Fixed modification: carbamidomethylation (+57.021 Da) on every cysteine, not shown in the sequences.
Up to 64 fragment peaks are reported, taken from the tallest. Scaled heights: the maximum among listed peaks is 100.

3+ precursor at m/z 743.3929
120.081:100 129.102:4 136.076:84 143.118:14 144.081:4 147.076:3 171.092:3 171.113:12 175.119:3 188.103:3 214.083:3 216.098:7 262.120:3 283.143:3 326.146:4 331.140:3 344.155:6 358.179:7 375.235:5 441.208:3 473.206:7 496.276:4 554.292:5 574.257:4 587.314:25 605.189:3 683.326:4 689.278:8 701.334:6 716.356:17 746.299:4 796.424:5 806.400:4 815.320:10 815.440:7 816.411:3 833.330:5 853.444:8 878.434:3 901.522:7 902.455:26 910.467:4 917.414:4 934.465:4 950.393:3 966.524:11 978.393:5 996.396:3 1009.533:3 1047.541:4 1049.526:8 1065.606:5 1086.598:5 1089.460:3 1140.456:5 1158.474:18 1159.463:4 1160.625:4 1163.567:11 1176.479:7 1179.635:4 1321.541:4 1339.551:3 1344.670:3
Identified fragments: 175.12 = y_1 +R; 375.24 = y_3 +VT; 587.31 = y_5 +PD; 716.36 = y_6 +E; 902.46 = y_8 +SV; 1049.53 = y_9 +F; 1163.57 = y_10 +N; 171.11 = b_2 +AV; 853.44 = b_9; 966.52 = b_10 +I; 1179.64 = b_12 +VN; 143.12 = a_2; 262.12 = internal NF; 496.28 = internal PADIV; 120.08 = F immonium
Best match: AVVDGKPADIVNFSVEPDVTR
Probability: 0.99
PTMs: none; Molecular formula: C98H158N26O33; Calculated mass: 2227.1485 Da; Precursor error: +3.8 ppm; Cleavages seen: 10 of 20; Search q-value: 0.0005; Precursor neutral mass: 2227.157 Da

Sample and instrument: Conditions of this sample: organism: Mycobacterium smegmatis; material: cell lysate immunoprecipitate; treatment: anti-FLAG pull-down; time: 12 h growth. The proteins were cleaved with trypsin. Acquisition details: instrument orbitrap, fragmentation HCD.